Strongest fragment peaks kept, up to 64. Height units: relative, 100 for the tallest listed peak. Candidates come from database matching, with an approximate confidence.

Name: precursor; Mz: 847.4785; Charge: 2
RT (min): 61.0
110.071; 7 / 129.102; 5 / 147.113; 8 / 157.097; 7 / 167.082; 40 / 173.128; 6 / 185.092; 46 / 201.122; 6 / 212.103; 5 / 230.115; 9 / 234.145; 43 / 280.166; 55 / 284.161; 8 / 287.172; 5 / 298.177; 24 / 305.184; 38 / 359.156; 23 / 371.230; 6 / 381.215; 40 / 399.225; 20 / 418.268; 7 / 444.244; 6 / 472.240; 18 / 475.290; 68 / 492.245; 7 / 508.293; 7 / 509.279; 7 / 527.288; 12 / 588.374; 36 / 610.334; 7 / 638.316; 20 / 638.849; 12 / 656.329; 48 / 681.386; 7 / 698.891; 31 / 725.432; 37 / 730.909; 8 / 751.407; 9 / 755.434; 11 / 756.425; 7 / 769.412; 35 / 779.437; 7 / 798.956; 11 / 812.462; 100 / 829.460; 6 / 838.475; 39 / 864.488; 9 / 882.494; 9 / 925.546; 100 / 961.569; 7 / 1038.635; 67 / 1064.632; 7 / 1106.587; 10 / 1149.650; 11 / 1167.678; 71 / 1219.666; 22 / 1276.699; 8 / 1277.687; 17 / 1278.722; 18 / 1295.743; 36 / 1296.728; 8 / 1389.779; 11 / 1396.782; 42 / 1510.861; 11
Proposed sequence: PSLTQEILSHLGLASK - 0.99
Calculated mass: 1692.9410 Da | Share of listed intensity explained: 93% | Protein: Annexin A9 (ANXA9, O76027) | Location: 10-25 | Protein's organism: Homo sapiens
Fragment assignments: Imm-H at 110.071, y1-H2O at 129.102, y1 at 147.113, a2 at 157.097, b2-H2O at 167.082, int(SL-CO) at 173.128, b2 at 185.092, int(SL) at 201.122, int(TQ-H2O) at 212.103, int(TQ) at 230.115, y2 at 234.145, b3-H2O at 280.166, y3-H2O at 287.172, b3 at 298.177, y3 at 305.184, int(TQE) at 359.156, a4 at 371.230, b4-H2O at 381.215, b4 at 399.225, y4 at 418.268, int(LTQE) at 472.240, y5 at 475.290, b5-H2O at 509.279, b5 at 527.288, y6 at 588.374, b11++ at 610.334, b6-H2O at 638.316, b12++ at 638.849, b6 at 656.329, y13++ at 698.891, y7 at 725.432, b14++ at 730.909, b7-H2O at 751.407, y14++ at 755.434, b7 at 769.412, y15++ at 798.956, y8 at 812.462, p-H2O++ at 838.475, b8-H2O at 864.488, b8 at 882.494, y9 at 925.546, y10 at 1038.635, b10 at 1106.587, y11-H2O at 1149.650, y11 at 1167.678, b11 at 1219.666, b12 at 1276.699, y12-NH3 at 1278.722, y12 at 1295.743, b13 at 1389.779, y13 at 1396.782

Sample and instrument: Organism: Homo sapiens. For these spectra the fragmentation method was HCD.